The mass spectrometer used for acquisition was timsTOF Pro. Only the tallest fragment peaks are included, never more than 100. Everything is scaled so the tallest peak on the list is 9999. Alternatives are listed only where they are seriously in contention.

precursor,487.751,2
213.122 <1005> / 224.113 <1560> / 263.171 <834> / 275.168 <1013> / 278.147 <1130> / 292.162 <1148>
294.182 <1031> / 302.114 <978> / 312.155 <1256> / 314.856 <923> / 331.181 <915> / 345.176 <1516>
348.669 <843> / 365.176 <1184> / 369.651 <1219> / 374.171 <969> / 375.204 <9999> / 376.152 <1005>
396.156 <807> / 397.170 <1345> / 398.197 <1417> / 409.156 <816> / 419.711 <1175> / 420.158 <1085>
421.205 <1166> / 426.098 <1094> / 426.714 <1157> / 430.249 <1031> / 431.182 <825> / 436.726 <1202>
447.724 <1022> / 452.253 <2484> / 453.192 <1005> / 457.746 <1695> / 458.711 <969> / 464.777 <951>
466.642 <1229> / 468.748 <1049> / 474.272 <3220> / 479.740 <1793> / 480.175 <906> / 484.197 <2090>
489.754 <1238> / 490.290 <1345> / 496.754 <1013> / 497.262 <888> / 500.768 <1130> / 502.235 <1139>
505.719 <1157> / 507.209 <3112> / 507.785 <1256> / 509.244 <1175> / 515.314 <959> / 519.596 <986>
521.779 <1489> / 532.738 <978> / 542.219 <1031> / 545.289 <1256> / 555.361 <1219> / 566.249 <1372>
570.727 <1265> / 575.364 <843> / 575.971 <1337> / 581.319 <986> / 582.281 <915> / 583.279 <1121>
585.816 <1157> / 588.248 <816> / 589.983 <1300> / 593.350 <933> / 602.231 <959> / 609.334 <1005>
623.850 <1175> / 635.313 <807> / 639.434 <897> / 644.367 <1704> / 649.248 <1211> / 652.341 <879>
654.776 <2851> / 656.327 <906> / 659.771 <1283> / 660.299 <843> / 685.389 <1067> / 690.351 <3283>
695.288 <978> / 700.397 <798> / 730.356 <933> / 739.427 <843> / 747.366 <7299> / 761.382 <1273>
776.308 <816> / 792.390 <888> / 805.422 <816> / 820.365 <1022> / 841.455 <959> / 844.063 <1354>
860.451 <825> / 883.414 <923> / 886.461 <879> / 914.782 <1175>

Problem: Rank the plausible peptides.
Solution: NLGSEVPMK, probability 99%

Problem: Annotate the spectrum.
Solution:
* 375.204 = y3
* 474.272 = y4
* 690.351 = y6
* 747.366 = y7
* 860.451 = y8
* 484.197 = b5-NH3
* 582.281 = b6-H2O

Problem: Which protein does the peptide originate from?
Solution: NADPH-dependent aldehyde reductase 1, chloroplastic-like (LOC101505375, A0A1S2YP40, Cicer arietinum), residues 246 to 254 (shared; other genes: 1).

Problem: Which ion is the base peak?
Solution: Identity of m/z 375.204: y3 - the last 3 residues (PMK), charge 1+.

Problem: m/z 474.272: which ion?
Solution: m/z 474.272 is y4: the last 4 residues (VPMK), charge 1+.

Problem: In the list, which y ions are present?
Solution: y3, y4, y6, y7 and y8.